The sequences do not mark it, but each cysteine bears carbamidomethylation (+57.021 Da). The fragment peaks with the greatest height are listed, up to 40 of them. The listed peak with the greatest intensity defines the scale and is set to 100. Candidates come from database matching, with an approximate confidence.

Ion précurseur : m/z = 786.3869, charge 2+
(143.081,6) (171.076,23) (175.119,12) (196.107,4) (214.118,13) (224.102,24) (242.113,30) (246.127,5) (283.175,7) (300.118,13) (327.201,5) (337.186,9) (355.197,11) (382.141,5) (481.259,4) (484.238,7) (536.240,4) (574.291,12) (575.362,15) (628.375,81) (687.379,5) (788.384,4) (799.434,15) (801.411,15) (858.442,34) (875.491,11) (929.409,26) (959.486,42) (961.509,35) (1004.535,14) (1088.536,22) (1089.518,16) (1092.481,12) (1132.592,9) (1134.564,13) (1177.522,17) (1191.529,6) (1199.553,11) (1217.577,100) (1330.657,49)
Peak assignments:
| m/z | ion |
|---|---|
| 175.119 | y1 |
| 214.118 | a2 |
| 224.102 | b2-H2O |
| 242.113 | b2 |
| 327.201 | a3 |
| 337.186 | b3-H2O |
| 355.197 | b3 |
| 484.238 | b4 |
| 574.291 | y5 |
| 687.379 | y6 |
| 801.411 | y7 |
| 858.442 | y8 |
| 959.486 | y9 |
| 1088.536 | y10 |
| 1199.553 | y11-H2O |
| 1217.577 | y11 |
| 1330.657 | y12 |
Call: [Delta:H(2)C(2)]-NTIEETGNLAEQAR (85%)
PTMs: an acetaldehyde adduct on the N-terminus; Mass error: +0.3 ppm; Matched intensity: 54%; Backbone bonds with an ion: 9 of 13; Protein: Laminin subunit gamma-1 (LAMC1, P11047); Order taken from the database: N1-T2, A10-A13

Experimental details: Taxon: Homo sapiens. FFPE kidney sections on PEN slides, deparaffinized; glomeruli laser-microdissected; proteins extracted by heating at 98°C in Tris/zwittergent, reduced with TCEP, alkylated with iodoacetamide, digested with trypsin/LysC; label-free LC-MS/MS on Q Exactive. Sample conditions: material: kidney glomeruli (laser-microdissected, FFPE biopsy); clinical group: membranous nephropathy. Protein digestion was performed with trypsin. Acquisition instrument: Q Exactive.